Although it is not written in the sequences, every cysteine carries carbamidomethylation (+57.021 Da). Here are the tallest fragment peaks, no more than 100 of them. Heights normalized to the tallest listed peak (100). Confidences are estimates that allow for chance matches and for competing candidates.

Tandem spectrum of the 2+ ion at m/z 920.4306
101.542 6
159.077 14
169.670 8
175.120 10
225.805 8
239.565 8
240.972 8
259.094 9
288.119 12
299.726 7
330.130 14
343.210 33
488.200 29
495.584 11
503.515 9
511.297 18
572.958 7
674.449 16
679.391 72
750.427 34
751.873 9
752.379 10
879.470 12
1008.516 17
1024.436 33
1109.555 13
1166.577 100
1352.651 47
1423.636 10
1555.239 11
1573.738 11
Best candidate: SAEEAWGTEEAPAPAPAR
Probability: 0.99
Theoretical neutral mass: 1838.8435 Da | Bond coverage: 12 of 17 | Protein match: Biogenesis of lysosome-related organelles complex 1 subunit 3 (BLOC1S3, Q6QNY0) | Position in protein: 89-106 | Taxon: Homo sapiens | Neutral mass: 1838.847 Da | Order not fixed by the main ion series: S1-A2, E4-A5, P12-A13, P14-A15, P16-A17
Fragment assignments:
m/z 159.08: b2
m/z 175.12: y1
m/z 259.09: internal-EE
m/z 288.12: b3
m/z 330.13: internal-AEE
m/z 343.21: y3
m/z 488.20: b5
m/z 511.30: y5
m/z 679.39: y7
m/z 750.43: y8
m/z 879.47: y9
m/z 1008.52: y10
m/z 1109.56: y11
m/z 1166.58: y12
m/z 1352.65: y13

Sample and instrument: Biological source: Homo sapiens. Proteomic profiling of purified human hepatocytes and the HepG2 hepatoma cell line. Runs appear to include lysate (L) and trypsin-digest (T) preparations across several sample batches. Recorded for this sample: method: Q Exactive, LC-MS/MS. Fragmentation type: HCD.